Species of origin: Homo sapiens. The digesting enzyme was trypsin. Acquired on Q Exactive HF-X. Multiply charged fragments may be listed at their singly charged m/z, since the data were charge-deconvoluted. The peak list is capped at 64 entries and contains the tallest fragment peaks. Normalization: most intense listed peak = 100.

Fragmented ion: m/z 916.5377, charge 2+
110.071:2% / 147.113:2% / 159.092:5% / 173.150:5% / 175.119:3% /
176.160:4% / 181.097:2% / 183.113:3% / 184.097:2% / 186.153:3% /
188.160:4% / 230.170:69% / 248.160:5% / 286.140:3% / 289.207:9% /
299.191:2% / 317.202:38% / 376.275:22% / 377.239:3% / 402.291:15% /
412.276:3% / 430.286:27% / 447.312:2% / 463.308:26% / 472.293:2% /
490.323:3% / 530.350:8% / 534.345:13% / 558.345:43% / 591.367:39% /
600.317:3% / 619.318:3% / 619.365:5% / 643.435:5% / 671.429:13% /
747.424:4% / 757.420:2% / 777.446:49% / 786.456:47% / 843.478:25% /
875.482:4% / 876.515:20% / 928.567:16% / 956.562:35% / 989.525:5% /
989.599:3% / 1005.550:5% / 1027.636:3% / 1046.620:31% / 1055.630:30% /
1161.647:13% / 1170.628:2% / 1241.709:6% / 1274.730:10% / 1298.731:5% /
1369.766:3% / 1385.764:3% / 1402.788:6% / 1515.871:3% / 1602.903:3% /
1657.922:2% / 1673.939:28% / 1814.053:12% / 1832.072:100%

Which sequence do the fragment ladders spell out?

With m/z 916.5377 and charge 2+, the precursor has a neutral mass of 1831.061 Da.

With water plus a proton (19.018) as the starting point, the y ladder from the C-terminus reads:
y1 376.275: +357.257 = K(+229.16)
y2 463.308: +87.033 = S
y3 534.345: +71.037 = A
y4 591.367: +57.022 = G
y5 777.446: +186.079 = W
y6 876.515: +99.069 = V
y7 989.599: +113.084 = L/I
y8 1046.620: +57.021 = G
y9 1161.647: +115.027 = D
y10 1274.730: +113.083 = L/I
y11 1402.788: +128.058 = Q
y12 1515.871: +113.083 = L/I
Subtract the last y ion from the whole peptide (MH+): 316.20 = S with the terminal +229.16

In the b series, reading runs from the N-terminus and begins at a proton (1.007):
b1 317.202: +316.195 = S with the terminal +229.16
b2 430.286: +113.084 = L/I
b3 558.345: +128.059 = Q
b4 671.429: +113.084 = L/I
b5 786.456: +115.027 = D
b6 843.478: +57.022 = G
b7 956.562: +113.084 = L/I
b8 1055.630: +99.068 = V
b9 1241.709: +186.079 = W
b10 1298.731: +57.022 = G
b11 1369.766: +71.035 = A
Subtract the last b ion from the whole peptide (MH+, less water): 444.29 = maybe K(+229.16) + S; order not shown

Calculated mass 1831.061 Da; matched peptide (+229.16)-SIQLDGLVWGASK(+229.16). These steps cannot tell L from I.

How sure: 0.99
Peak annotations: 1832.07: prec; 230.17: tag ion; 777.45: y5; 786.46: b5; 558.35: b3; 591.37: y4; 317.20: b1; 956.56: b7; 1046.62: y8; 1055.63: b8; 430.29: b2; 463.31: y2; 843.48: b6; 376.28: y1; 876.52: y6; 928.57: a7; 402.29: a2; 671.43: b4; 534.35: y3; 1161.65: y9; 1274.73: y10; 289.21: a1; 530.35: a3; 1402.79: y11; 1241.71: b9; 1298.73: b10; 643.44: a4; 159.09: Imm-W; 412.28: b2-H2O; 1515.87: y12; 1369.77: b11; 1027.64: a8; 286.14: internal LDG; 989.60: y7; 1385.76: y11-NH3